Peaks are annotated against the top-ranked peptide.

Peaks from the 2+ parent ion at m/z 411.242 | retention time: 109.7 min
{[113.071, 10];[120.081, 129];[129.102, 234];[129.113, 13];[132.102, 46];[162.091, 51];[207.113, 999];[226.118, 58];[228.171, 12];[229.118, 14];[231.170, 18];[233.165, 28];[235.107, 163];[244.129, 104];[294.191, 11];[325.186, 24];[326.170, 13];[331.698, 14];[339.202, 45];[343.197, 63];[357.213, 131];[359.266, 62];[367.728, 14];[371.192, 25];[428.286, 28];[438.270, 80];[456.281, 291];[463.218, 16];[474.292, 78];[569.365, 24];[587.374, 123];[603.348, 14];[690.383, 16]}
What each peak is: y1 132.102; y2 231.170; y3 359.266; y4 474.292; y5 587.374; y5++ 294.191; y6++ 367.728; b2 235.107; b4 463.218; b6 690.383; y4-H2O 456.281; y5-H2O 569.365; a2 207.113; KV internal 228.171; LD internal 229.118; DK internal 244.129; DKV internal 343.197; LDK internal 357.213; immonium F 120.081
Sequence: SFLDKVL (99%)
Modifications: none
Formula: C39H64N8O11
Share of listed intensity explained: 78%
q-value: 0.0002
Residues the ladder does not order: none

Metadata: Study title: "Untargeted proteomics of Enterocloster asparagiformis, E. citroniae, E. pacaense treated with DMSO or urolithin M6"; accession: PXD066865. Study of urolithin metabolism by gut Enterocloster species. Cultures of E. asparagiformis, E. citroniae and E. pacaense were treated with urolithin M6 or DMSO vehicle, and untargeted proteomics was used to find proteins induced by the urolithin, leading to a 10-hydroxy urolithin dehydroxylase operon (uxd). Conditions of this sample: material: cell lysate; treatment: vehicle (DMSO); time: 4 h. Proteolysis was carried out with trypsin. The instrument was Orbitrap Fusion.